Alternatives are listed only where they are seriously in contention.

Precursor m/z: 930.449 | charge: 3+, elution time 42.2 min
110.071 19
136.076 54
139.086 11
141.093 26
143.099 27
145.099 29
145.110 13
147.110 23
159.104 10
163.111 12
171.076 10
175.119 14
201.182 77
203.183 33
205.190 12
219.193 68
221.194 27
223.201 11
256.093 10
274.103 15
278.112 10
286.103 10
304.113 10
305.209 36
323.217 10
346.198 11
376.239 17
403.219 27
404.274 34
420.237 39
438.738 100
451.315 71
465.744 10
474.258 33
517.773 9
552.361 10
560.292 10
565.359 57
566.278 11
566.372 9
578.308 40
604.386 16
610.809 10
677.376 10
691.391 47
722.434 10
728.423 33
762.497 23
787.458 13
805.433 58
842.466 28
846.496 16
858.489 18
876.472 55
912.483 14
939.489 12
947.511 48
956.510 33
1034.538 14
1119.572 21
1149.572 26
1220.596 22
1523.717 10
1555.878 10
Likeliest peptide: [+304.2054]-DSALNAASDASTDFYNNYNK[+304.2054]
ID confidence: secure, 99%
PTMs: an iTRAQ 8-plex tag on the N-terminus and an iTRAQ 8-plex tag on K20
Explained intensity: 45%
Bond coverage: 16 of 19
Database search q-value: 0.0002
Organism: Penaeus vannamei
Observed mass: 2788.325 Da
Assigned peaks:
136.076,immonium Y
256.093,int(ASD-H2O)
274.103,int(ASD)
278.112,int(YN)
286.103,int(STD-H2O)
304.113,int(STD)
420.237,b(1)
451.315,y(1)
560.292,y(6)++
565.359,y(2)
578.308,b(3)
691.391,b(4)
728.423,y(3)
805.433,b(5)
842.466,y(4)
876.472,b(6)
939.489,y(5)-NH3
947.511,b(7)
956.510,y(5)
1034.538,b(8)
1119.572,y(6)
1149.572,b(9)
1220.596,b(10)
1523.717,b(13)

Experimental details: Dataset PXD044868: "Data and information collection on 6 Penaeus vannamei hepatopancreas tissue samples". Sample: Penaeus vannamei. Shrimp (Penaeus vannamei) were injected with dsRNA against interferon regulatory factor (PvIRF) or control EGFP dsRNA, then infected with white spot syndrome virus 12 h later. Hepatopancreas was collected 12 h after infection, pooled into three subgroups per group, and profiled by iTRAQ quantitative proteomics. Sample conditions: material: hepatopancreas; treatment: white spot syndrome virus infection; time: 12 h post infection. The proteins were cleaved with trypsin. MS/MS acquired on Q Exactive HF.